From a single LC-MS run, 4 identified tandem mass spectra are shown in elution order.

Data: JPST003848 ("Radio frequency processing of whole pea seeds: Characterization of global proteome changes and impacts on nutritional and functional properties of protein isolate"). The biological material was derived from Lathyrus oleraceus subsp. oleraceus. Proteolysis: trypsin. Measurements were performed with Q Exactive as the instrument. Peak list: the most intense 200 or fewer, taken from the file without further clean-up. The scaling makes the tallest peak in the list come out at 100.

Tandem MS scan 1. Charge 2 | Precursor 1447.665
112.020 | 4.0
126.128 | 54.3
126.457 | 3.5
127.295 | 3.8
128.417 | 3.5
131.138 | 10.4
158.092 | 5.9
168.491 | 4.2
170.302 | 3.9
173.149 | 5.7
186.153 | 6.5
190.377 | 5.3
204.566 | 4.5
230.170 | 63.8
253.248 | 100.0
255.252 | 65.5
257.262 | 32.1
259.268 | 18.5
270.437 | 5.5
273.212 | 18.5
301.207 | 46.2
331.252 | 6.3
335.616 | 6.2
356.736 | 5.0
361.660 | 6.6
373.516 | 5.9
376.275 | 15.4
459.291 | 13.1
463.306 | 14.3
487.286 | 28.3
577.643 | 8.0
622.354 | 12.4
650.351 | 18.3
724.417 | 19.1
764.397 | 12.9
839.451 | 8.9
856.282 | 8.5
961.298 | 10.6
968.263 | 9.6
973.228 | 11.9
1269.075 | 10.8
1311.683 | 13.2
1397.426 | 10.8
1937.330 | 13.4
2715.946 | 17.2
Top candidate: [TMT6plex]-AWYNTM[Oxidation]VSDSDYTEFDNFSK[TMT6plex] (confidence 0.90)
Mods: a TMT 6/10/11-plex tag on the N-terminus, oxidation on M6 and a TMT 6/10/11-plex tag on K20; Intensity explained: 45%; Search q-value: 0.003; Neutral mass: 2893.315 Da; Order taken from the database: T5-F15, N17-F18
Annotation:
376.275  y1
463.306  y2
724.417  y4
839.451  y5
301.207  b1
487.286  b2
650.351  b3
764.397  b4
273.212  a1
459.291  a2
622.354  a3
230.170  whole tag
126.128  tag reporter
131.138  tag reporter

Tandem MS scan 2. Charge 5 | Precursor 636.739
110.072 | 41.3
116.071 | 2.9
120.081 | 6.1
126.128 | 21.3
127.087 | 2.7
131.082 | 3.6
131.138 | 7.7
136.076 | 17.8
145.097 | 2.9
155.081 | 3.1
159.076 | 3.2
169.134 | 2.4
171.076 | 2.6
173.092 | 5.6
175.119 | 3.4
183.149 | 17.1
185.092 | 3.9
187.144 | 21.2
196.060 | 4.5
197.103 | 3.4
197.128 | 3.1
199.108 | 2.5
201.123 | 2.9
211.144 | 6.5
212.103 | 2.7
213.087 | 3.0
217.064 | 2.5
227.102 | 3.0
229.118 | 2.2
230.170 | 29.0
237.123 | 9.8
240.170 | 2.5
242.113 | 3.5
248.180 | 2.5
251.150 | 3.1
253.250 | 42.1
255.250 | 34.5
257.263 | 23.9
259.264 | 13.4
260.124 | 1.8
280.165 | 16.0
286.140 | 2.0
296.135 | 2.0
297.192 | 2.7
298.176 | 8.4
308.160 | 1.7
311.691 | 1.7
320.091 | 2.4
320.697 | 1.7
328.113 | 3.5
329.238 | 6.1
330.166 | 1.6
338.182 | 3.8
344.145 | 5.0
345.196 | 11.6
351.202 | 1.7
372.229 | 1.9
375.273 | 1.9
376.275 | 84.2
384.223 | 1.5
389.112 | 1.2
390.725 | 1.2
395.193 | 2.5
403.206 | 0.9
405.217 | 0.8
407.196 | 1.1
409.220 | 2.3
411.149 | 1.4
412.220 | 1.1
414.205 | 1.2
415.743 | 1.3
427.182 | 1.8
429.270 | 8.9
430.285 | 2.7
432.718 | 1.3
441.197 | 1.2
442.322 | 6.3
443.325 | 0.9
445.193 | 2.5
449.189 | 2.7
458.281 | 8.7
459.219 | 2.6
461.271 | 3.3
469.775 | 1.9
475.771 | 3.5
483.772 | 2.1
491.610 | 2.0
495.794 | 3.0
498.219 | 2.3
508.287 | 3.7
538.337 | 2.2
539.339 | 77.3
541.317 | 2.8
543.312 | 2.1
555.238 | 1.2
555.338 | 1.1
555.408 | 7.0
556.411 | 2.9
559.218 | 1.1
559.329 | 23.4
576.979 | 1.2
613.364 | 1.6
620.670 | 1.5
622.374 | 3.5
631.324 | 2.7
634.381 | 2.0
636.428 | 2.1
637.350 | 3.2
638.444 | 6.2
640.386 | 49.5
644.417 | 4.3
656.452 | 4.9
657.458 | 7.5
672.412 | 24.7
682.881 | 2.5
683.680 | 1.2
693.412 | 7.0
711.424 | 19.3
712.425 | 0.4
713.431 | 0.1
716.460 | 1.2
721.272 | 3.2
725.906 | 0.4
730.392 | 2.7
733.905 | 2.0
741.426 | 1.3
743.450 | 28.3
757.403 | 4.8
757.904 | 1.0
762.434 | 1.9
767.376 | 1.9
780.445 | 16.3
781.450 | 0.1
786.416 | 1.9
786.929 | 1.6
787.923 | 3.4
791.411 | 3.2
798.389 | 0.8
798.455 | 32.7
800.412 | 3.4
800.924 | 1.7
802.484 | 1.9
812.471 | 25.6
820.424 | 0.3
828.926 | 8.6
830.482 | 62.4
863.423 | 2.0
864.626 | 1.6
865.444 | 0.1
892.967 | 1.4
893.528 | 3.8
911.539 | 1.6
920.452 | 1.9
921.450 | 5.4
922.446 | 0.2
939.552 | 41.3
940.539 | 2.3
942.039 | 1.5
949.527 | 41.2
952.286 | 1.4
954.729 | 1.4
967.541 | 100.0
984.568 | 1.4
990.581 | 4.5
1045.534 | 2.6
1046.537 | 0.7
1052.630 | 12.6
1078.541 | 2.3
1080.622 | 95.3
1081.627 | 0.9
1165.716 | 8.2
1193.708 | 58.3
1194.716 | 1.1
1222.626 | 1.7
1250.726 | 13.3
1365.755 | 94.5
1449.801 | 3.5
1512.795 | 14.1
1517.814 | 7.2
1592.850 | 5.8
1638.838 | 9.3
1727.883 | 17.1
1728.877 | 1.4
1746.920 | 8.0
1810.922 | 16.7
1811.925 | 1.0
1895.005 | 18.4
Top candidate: [TMT6plex]-DITLASHLIGDM[Oxidation]SGATIDDPLSATYK[TMT6plex] (confidence 0.99)
Mods: a TMT 6/10/11-plex tag on the N-terminus, oxidation on M12 and a TMT 6/10/11-plex tag on K26; Intensity explained: 76%; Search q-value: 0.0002; Neutral mass: 3178.659 Da; Order taken from the database: T16-P20
Annotation:
376.275  y1
539.339  y2
640.386  y3
320.697  y3^2+
711.424  y4
798.455  y5
911.539  y6
345.196  b1
458.281  b2
559.329  b3
672.412  b4
743.450  b5
830.482  b6
967.541  b7
1080.622  b8
1193.708  b9
1250.726  b10
1365.755  b11
1512.795  b12
800.412  b13^2+
828.926  b14^2+
1727.883  b15
622.374  y3-H2O
311.691  y3-H2O^2+
693.412  y4-H2O
780.445  y5-H2O
390.725  y5-H2O^2+
893.528  y6-H2O
990.581  y7-H2O
495.794  y7-H2O^2+
541.317  b3-H2O
812.471  b6-H2O
949.527  b7-H2O
791.411  b13-H2O^2+
1592.850  b14-CH4SO
1638.838  b14-H2O
1810.922  b16-H2O
430.285  a2
644.417  a4
802.484  a6
939.552  a7
1052.630  a8
1165.716  a9
131.082  int(AS-CO)
145.097  int(AT-CO)
155.081  int(AT-H2O)
159.076  int(AS)
173.092  int(AT)
183.149  int(PL-CO)
185.092  int(DP-CO)
201.123  int(LS)
211.144  int(PL)
213.087  int(DP)
229.118  int(ID)
242.113  int(SAT-H2O)
251.150  int(HL)
260.124  int(SAT)
280.165  int(PLS-H2O)
286.140  int(IGD)
296.135  int(ASH)
298.176  int(PLS)
320.091  int(GDM[Oxidation])
328.113  int(DDP)
330.166  int(TID)
338.182  int(SHL)
344.145  int(IDD)
409.220  int(LASH)
441.197  int(IDDP)
445.193  int(TIDD)
110.072  Imm-H
136.076  Imm-Y
230.170  whole tag
126.128  tag reporter
131.138  tag reporter
712.425  y4 iso1
713.431  y4 iso2
781.450  y5-H2O iso1
1081.627  b8 iso1
1194.716  b9 iso1
1728.877  b15 iso1
1811.925  b16-H2O iso1

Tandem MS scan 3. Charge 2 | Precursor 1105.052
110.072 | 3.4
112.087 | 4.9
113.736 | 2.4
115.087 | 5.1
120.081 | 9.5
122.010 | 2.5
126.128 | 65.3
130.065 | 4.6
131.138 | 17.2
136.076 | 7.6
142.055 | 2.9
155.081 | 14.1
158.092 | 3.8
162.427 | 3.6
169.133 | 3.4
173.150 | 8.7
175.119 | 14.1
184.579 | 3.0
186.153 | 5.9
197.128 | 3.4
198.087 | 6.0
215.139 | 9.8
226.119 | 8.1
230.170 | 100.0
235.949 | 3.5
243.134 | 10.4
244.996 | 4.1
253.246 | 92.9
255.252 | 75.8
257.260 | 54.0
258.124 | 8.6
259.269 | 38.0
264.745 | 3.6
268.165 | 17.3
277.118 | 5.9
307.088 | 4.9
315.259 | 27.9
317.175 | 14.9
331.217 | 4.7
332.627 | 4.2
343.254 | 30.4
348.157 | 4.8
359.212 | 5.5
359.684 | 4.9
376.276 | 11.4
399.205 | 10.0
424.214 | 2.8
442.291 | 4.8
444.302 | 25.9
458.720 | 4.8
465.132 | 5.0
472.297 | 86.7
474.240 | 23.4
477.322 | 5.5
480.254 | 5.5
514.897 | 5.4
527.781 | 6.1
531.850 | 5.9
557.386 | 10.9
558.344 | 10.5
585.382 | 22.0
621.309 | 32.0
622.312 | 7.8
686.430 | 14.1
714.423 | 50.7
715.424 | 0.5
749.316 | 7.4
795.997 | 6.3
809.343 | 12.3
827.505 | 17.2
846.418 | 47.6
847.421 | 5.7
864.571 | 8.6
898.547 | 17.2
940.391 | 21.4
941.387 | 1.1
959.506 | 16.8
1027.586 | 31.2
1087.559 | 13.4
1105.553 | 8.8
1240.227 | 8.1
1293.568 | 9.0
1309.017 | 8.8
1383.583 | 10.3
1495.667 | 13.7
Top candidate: [+229.1629]-LEIELAEIEMPGLMSC[+45.9877]R (confidence 0.90)
Neutral mass: 2208.089 Da
Annotation:
175.119  y1
809.343  y7
940.391  y8
1495.667  y13
343.254  b1
472.297  b2
585.382  b3
714.423  b4
827.505  b5
898.547  b6
1027.586  b7
158.092  y1-NH3
307.088  y2-NH3
315.259  a1
444.302  a2
557.386  a3
686.430  a4
268.165  int(PGL)
399.205  int(MPGL)
112.087  Imm-R-NH3
230.170  whole tag
126.128  tag reporter
131.138  tag reporter
715.424  b4 iso1
941.387  y8 iso1

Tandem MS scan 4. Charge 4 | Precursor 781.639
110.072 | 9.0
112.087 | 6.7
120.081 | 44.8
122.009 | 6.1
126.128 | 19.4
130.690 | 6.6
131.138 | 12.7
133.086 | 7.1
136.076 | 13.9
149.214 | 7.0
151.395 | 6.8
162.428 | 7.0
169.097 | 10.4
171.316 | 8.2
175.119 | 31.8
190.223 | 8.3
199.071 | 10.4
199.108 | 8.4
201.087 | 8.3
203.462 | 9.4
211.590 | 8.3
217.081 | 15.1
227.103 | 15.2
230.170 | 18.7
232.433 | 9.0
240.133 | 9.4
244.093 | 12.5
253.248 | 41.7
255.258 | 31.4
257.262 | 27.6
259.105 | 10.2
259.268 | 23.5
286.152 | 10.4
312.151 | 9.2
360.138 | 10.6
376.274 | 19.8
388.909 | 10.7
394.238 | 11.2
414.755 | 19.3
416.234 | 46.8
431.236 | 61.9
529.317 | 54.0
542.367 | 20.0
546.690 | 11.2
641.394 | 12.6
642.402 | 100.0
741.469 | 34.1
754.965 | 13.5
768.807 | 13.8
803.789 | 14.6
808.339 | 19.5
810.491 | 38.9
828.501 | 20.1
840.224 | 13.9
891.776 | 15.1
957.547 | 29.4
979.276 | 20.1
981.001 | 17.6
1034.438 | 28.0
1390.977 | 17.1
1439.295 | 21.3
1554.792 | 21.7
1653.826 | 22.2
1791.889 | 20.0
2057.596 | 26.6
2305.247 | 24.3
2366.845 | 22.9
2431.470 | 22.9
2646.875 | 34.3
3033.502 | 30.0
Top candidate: [+229.1629]-ADILVSELLGSFGDNELSPEC[+45.9877]LDGAQR (confidence 0.90)
Neutral mass: 3122.527 Da
Annotation:
175.119  y1
431.236  y4
808.339  y7
1034.438  y9
416.234  b2
529.317  b3
642.402  b4
741.469  b5
828.501  b6
957.547  b7
286.152  y2-NH3
810.491  b6-H2O
244.093  int(DGA)
112.087  Imm-R-NH3
120.081  Imm-F
230.170  whole tag
126.128  tag reporter
131.138  tag reporter